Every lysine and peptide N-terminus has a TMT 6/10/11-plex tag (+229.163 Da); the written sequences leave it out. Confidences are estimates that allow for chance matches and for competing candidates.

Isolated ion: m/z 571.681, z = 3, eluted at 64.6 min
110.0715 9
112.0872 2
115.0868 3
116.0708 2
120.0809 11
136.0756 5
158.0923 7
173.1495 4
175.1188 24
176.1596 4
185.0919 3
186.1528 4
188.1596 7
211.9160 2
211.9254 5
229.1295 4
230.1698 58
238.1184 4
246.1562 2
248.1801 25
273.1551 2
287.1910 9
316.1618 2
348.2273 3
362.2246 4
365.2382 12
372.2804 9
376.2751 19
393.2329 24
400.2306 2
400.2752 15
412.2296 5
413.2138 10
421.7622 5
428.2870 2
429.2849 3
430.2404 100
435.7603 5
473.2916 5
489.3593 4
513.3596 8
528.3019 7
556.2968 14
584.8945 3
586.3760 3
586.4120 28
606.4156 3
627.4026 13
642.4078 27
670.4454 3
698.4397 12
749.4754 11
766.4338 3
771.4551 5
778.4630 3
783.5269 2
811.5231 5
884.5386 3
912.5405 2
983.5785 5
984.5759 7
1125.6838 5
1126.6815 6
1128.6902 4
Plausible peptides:
1. GIINAIKDPSAR (99%)
Monoisotopic mass: 1712.0350 Da; Intensity explained: 55%; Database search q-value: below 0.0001; Stretches of unproven order: P9-S10
Assigned peaks:
- 112.0872: imm(R-NH3)
- 158.0923: y1-NH3
- 175.1188: y1
- 185.0919: internal PS
- 229.1295: y2-NH3
- 230.1698: intact tag
- 246.1562: y2
- 287.1910: b1
- 316.1618: y3-NH3
- 372.2804: a2
- 400.2752: b2
- 412.2296: y4-H2O
- 413.2138: y4-NH3
- 430.2404: y4
- 473.2916: internal KD
- 513.3596: b3
- 584.8945: b7++
- 586.3760: internal IKD
- 627.4026: b4
- 642.4078: b8++
- 670.4454: a5
- 698.4397: b5
- 783.5269: a6
- 811.5231: b6

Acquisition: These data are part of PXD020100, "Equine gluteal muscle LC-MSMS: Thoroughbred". The sample comes from Equus caballus. The peptides result from digestion with trypsin. Spectrometer: Q Exactive HF.